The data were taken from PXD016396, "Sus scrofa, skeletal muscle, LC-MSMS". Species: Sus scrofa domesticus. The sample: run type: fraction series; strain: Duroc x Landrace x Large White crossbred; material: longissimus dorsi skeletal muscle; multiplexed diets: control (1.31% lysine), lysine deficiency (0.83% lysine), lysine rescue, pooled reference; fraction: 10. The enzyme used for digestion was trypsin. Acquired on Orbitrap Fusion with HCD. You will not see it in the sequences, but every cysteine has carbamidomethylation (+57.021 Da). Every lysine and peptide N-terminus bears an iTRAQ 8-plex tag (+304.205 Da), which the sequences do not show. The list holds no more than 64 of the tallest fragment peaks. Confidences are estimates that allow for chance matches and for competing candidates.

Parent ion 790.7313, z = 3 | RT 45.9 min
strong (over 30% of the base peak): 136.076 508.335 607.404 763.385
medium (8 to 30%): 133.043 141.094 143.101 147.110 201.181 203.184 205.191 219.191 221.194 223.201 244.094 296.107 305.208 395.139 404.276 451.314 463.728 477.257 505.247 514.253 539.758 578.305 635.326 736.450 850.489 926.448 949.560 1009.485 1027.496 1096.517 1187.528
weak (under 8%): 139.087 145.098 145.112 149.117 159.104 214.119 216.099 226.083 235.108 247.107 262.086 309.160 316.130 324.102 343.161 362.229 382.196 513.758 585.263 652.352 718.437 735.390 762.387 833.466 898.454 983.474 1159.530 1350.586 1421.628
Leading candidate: GDTGQYTCYAVNEVGK
Estimated confidence: 99%
Modifications: only the fixed ones; Chemical formula: C88[13C]14H160N26[15N]2O34S; Theoretical neutral mass: 2369.1783 Da; Precursor error: -2.6 ppm; Intensity explained: 67%; Backbone bonds with an ion: 15 of 15; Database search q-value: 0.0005; Measured neutral mass: 2369.172 Da; Residues the ladder does not order: none
Peak identities: immonium C(cam) 133.043, immonium Y 136.076, internal VN 214.119, internal NE-18 226.083, internal YA 235.108, internal NE 244.094, internal TC 262.086, internal CY-28 296.107, internal CY 324.102, internal VNE 343.161, b(1) 362.229, internal CYA 395.139, y(1) 451.314, b(2) 477.257, y(2) 508.335, b(3) 578.305, y(3) 607.404, b(4) 635.326, y(4)-18 718.437, a(5) 735.390, y(4) 736.450, b(5) 763.385, y(5)-17 833.466, y(5) 850.489, a(6) 898.454, b(6) 926.448, y(6) 949.560, b(7)-18 1009.485, b(7) 1027.496, a(8) 1159.530, b(8) 1187.528, b(9) 1350.586, b(10) 1421.628